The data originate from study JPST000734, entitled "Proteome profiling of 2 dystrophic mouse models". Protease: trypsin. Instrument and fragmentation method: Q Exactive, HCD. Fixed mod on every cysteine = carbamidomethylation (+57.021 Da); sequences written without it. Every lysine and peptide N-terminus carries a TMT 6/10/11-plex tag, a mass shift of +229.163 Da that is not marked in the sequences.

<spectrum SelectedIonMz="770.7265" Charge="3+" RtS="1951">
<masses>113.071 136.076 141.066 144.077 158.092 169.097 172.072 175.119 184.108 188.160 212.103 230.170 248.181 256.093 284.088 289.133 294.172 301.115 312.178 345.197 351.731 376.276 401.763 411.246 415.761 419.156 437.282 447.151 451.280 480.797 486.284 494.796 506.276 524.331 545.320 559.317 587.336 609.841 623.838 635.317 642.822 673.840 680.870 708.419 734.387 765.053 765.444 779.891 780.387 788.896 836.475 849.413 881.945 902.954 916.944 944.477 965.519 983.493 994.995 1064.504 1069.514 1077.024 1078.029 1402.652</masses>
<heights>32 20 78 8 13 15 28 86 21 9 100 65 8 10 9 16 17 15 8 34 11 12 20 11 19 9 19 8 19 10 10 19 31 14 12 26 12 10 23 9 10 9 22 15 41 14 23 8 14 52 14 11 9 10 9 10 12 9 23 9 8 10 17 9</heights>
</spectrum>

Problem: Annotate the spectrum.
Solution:
158.09: y1-17
175.12: y1
230.17: intact tag
289.13: y2-17
345.20: b1
351.73: b2^2
415.76: b3^2
451.28: b4^2
486.28: b5-17^2
494.80: b5^2
506.28: y4
559.32: b6^2
623.84: b7^2
635.32: y5
734.39: y6
765.05: precursor-17^3
779.89: b10-18^2
780.39: b10-17^2
788.90: b10^2
849.41: y7
902.95: b12^2
944.48: b13-18^2
983.49: y15^2
1064.50: y9

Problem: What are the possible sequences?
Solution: DKQASEENTDVETVMR
How sure: 99%

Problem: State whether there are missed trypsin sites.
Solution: No cut occurred after K2, so the count is 1.

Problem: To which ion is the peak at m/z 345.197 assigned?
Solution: Peak at m/z 345.197, assigned b1: the first residue (D), charge 1+.

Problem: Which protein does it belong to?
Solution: Supervillin (Svil, Q8K4L3), residues 993 to 1008.

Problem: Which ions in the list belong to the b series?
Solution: b1, b2, b3, b4, b5, b6, b7, b10 and b12.